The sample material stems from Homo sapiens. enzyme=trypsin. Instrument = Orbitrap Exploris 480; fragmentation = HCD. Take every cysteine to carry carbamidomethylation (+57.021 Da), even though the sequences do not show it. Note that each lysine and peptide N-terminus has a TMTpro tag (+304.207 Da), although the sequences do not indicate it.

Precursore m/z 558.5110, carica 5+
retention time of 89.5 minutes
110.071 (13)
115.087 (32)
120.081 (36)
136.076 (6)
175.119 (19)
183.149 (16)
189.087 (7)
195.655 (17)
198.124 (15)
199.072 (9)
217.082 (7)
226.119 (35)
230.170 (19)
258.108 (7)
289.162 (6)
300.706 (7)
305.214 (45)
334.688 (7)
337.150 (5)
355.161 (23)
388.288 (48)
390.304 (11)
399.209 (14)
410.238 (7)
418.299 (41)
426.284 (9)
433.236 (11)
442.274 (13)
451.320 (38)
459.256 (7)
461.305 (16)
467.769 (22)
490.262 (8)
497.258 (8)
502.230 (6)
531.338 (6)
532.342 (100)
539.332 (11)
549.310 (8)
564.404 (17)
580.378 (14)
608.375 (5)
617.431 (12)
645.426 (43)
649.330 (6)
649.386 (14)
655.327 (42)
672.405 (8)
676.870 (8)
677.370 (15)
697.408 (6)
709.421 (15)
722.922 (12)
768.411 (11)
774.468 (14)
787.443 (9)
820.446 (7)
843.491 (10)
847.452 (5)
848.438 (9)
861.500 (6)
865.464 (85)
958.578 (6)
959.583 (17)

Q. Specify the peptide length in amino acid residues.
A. Number of residues: 19.

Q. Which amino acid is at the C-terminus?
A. Arginine, symbol R.

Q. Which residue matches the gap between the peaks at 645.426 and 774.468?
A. gap=129.042; residue=glutamate (E); residue mass=129.043

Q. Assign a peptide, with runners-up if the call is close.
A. INLESEPQEFKPIGTAHNR (confident)

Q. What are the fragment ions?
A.
175.119  y1
289.162  y2
497.258  y4
655.327  y6
768.411  y7
865.464  y8
433.236  y8 2+
649.386  y9 2+
722.922  y10 2+
787.443  y11 2+
418.299  b1
532.342  b2
645.426  b3
774.468  b4
861.500  b5
847.452  y8-H2O
848.438  y8-NH3
843.491  b5-H2O
390.304  a1
617.431  a3
189.087  internal ES-CO
198.124  internal PQ-CO
199.072  internal ES-H2O
217.082  internal ES
226.119  internal PQ
258.108  internal QE
337.150  internal EPQ-H2O
355.161  internal EPQ
502.230  internal PQEF
580.378  internal FK
709.421  internal EFK
110.071  immonium H
120.081  immonium F
305.214  cleaved tag

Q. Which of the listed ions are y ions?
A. y1, y2, y4, y6, y7, y8, y9, y10 and y11.

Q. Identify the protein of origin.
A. Isoform 2 of PDZ and LIM domain protein 3 (PDLIM3, Q53GG5-2), residues 103 to 121 (not unique: other genes encoding it, 1).

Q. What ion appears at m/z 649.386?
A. Ion: y9 2+. m/z: 649.386. Corresponds to the last 9 residues (KPIGTAHNR), charge 2+.

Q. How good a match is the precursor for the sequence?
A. Error in ppm: +0.8 (calculated m/z 558.5106).